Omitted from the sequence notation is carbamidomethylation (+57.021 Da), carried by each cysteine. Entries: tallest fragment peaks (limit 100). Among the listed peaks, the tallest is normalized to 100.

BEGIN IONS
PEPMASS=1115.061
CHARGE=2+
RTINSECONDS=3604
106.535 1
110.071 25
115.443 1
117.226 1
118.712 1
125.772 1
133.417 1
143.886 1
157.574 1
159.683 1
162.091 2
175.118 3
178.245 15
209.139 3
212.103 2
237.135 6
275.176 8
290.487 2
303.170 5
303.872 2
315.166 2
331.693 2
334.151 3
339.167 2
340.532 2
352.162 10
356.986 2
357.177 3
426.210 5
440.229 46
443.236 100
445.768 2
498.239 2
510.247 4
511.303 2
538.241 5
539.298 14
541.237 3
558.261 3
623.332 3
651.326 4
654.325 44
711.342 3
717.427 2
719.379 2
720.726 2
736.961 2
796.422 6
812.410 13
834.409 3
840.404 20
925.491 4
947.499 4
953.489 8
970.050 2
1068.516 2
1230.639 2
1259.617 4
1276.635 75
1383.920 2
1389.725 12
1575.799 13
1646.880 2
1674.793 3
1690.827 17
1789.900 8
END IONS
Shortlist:
1. (+26)-LYHVDWIPTMYLIDPNGR, 90%
PTMs: an acetaldehyde adduct on the N-terminus | Matched intensity: 84% | Bond coverage: 10 of 17 | Neutral mass: 2228.107 Da
Marked peaks: 110.07 -> Imm-H, 175.12 -> y1, 209.14 -> HV-CO internal, 212.10 -> PN internal, 237.14 -> HV internal, 275.18 -> a2, 303.17 -> b2, 352.16 -> HVD internal, 426.21 -> y4-NH3, 440.23 -> b3, 443.24 -> y4, 511.30 -> a4, 538.24 -> HVDW internal, 539.30 -> b4, 541.24 -> y5-NH3, 558.26 -> y5, 654.33 -> b5, 719.38 -> PTMYLI internal, 812.41 -> a6, 840.40 -> b6, 925.49 -> a7, 947.50 -> y8, 953.49 -> b7, 1259.62 -> y11-NH3, 1276.64 -> y11, 1389.73 -> y12, 1575.80 -> y13, 1690.83 -> y14, 1789.90 -> y15

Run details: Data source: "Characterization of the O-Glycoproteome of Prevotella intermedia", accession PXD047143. The sample was obtained from Prevotella intermedia ATCC 25611 = DSM 20706. Sample details: strain: ATCC 25611. Digestion enzyme: trypsin. Note that the instrument was Orbitrap Fusion Lumos.